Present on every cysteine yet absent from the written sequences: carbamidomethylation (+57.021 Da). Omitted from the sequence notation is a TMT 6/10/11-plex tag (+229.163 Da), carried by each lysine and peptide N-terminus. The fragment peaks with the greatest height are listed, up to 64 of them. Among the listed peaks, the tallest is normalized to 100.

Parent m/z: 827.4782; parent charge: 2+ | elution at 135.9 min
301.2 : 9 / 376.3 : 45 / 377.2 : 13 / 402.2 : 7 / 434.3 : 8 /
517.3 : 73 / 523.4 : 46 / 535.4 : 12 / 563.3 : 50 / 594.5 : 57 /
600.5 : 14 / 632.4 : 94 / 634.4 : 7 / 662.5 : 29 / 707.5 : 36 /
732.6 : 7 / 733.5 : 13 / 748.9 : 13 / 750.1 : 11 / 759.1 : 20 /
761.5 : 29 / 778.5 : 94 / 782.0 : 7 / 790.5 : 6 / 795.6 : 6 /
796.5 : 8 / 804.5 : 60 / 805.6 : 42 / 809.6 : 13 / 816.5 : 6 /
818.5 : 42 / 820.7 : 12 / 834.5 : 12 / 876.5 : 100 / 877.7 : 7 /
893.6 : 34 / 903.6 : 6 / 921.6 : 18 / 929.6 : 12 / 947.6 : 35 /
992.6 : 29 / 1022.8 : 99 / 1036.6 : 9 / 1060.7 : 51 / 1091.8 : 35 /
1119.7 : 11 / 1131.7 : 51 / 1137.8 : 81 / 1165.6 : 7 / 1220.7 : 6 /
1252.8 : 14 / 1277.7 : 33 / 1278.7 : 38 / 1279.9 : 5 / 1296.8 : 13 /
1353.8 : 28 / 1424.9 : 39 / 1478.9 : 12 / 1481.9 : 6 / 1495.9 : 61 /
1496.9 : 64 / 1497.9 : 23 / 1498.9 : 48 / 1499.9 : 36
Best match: ATDDTTLLAFK (99%)
Elemental formula: C69[13C]8H126N14[15N]2O23; Precursor error: +1.7 ppm; Matched intensity: 48%; Protein: Unconventional myosin-VIIb (MYO7B, Q6PIF6); Species: Homo sapiens; Measured neutral mass: 1652.942 Da; Order not shown by the fragments: none
Explained peaks:
376.3  y1 +K
523.4  y2 +F
594.5  y3 +A
707.5  y4 +L
820.7  y5 +L
921.6  y6 +T
1022.8  y7 +T
1137.8  y8 +D
1252.8  y9 +D
1353.8  y10 +T
301.2  b1 +A
402.2  b2 +T
517.3  b3 +D
632.4  b4 +D
733.5  b5 +T
834.5  b6 +T
947.6  b7 +L
1060.7  b8 +L
1131.7  b9 +A
1278.7  b10 +F
903.6  y6-H2O
1119.7  y8-H2O
816.5  b6-H2O
929.6  b7-H2O
818.5  precursor-H2O^2
377.2  y1 isotope
1279.9  b10 isotope

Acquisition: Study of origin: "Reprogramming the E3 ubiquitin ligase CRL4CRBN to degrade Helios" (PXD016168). Derived from Homo sapiens. Sample details: run type: fraction series; strain: Jurkat; material: cells; health: T-cell acute lymphoblastic leukemia cell line; time: 4 hours; tmt channels: vehicle (DMSO) x3, ALV1 1 µM, ALV2 1 µM; fraction: 12. Peptides were generated by digestion with trypsin. Fragmentation by CID; spectra measured on Orbitrap Fusion Lumos. Fragment m/z values are accurate only to about 0.5.